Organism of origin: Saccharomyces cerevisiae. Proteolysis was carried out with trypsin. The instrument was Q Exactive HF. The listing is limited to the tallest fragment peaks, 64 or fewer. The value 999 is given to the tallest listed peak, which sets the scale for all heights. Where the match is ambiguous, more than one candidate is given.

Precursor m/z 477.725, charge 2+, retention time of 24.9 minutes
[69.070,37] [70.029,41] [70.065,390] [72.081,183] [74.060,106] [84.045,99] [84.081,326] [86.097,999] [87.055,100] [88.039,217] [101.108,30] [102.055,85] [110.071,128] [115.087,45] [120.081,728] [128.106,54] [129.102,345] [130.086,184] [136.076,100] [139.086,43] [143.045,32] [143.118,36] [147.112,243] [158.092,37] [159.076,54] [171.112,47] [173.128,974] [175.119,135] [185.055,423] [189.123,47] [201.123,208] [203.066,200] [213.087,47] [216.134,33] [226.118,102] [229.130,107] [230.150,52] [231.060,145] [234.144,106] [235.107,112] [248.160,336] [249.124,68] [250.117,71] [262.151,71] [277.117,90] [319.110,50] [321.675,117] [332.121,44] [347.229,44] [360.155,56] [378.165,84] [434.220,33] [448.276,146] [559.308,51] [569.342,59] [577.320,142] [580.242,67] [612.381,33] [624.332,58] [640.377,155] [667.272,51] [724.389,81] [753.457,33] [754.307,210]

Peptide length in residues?
Residues: 8.

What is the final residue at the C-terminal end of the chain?
K, lysine.

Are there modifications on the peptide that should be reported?
No, none.

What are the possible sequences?
DDFETVTK
Confidence in the match: secure, 99%
Alternatives: none

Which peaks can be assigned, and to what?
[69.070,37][none] [70.029,41][none] [70.065,390][none] [72.081,183][imm V] [74.060,106][imm T] [84.045,99][imm E-H2O] [84.081,326][imm K-NH3] [86.097,999][none] [87.055,100][none] [88.039,217][a1] [101.108,30][imm K] [102.055,85][imm E] [110.071,128][none] [115.087,45][none] [120.081,728][imm F] [128.106,54][none] [129.102,345][y1-H2O] [130.086,184][y1-NH3] [136.076,100][none] [139.086,43][none] [143.045,32][none] [143.118,36][none] [147.112,243][y1] [158.092,37][none] [159.076,54][none] [171.112,47][none] [173.128,974][none] [175.119,135][none] [185.055,423][none] [189.123,47][none] [201.123,208][none] [203.066,200][a2] [213.087,47][none] [216.134,33][none] [226.118,102][none] [229.130,107][none] [230.150,52][y2-H2O] [231.060,145][b2] [234.144,106][none] [235.107,112][none] [248.160,336][y2] [249.124,68][none] [250.117,71][none] [262.151,71][none] [277.117,90][none] [319.110,50][none] [321.675,117][none] [332.121,44][none] [347.229,44][y3] [360.155,56][FET-H2O internal] [378.165,84][FET internal] [434.220,33][none] [448.276,146][y4] [559.308,51][y5-H2O] [569.342,59][none] [577.320,142][y5] [580.242,67][none] [612.381,33][none] [624.332,58][none] [640.377,155][none] [667.272,51][none] [724.389,81][y6] [753.457,33][none] [754.307,210][none]

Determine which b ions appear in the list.
b2.